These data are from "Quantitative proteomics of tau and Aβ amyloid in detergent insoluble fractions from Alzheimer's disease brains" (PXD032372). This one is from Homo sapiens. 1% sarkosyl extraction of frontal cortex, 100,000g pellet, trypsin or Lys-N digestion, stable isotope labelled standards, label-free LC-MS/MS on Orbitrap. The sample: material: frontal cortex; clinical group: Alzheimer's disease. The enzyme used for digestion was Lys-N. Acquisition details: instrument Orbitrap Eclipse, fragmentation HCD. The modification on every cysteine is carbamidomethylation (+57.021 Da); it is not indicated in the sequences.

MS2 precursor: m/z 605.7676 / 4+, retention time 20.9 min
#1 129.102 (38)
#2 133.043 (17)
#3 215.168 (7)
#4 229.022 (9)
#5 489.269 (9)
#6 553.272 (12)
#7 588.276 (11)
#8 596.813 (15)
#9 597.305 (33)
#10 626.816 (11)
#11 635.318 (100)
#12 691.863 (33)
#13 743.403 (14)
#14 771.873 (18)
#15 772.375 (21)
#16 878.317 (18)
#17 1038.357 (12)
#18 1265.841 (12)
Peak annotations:
635.318: y12++
691.863: y13++
771.873: y14++
878.317: b7+
1038.357: b8+
129.102: y1-H2O+
626.816: y12-NH3++
133.043: C(cam) immonium
772.375: y14++ isotope
Peptide call: KQGCDCECLGGGRISHQSQDK (low, 60%)